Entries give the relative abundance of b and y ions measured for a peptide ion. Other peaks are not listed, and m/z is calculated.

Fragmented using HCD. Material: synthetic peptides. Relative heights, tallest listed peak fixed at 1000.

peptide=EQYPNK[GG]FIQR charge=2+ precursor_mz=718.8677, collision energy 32
175.119 (80) y1
258.108 (330) b2
303.178 (90) y2
403.238 (10) y5^2
416.262 (80) y3
421.172 (30) b3
460.259 (20) y6^2
508.785 (490) y7^2
563.330 (170) y4
590.317 (140) y8^2
805.468 (110) y5
919.511 (160) y6
1016.564 (1000) y7
1179.627 (250) y8

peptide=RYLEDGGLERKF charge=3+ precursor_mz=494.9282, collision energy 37
166.086 (190) y1
217.132 (10) b3^2
225.645 (50) y3^2
281.653 (40) b4^2
290.166 (30) y4^2
294.181 (80) y2
320.172 (410) b2
339.166 (40) b5^2
346.708 (120) y5^2
367.677 (10) b6^2
375.219 (120) y6^2
403.730 (190) y7^2
433.256 (1000) b3
450.282 (260) y3
461.243 (30) y8^2
562.298 (780) b4
579.325 (870) y4
595.302 (90) b10^2
659.349 (170) b11^2
677.325 (520) b5
692.409 (260) y5
734.347 (130) b6
749.430 (250) y6
791.368 (430) b7
806.452 (330) y7
904.452 (60) b8
921.479 (140) y8
1033.495 (40) b9
1050.521 (40) y9

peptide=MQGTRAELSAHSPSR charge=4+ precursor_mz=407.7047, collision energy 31
175.119 (170) y1
180.106 (40) y3^2
223.622 (20) y4^2
260.106 (80) b2
262.151 (50) y2
292.151 (360) y5^2
327.670 (70) y6^2
359.204 (620) y3
371.186 (70) y7^2
404.214 (40) y11^3
427.728 (70) y8^2
437.897 (20) y12^3
446.236 (1000) y4
456.223 (60) b13^3
456.904 (440) y13^3
492.249 (30) y9^2
499.590 (290) y14^3
523.258 (30) b10^2
527.767 (40) y10^2
583.295 (300) y5
654.332 (100) y6
656.342 (20) y12^2
684.853 (60) y13^2
741.364 (80) y7
774.356 (10) b7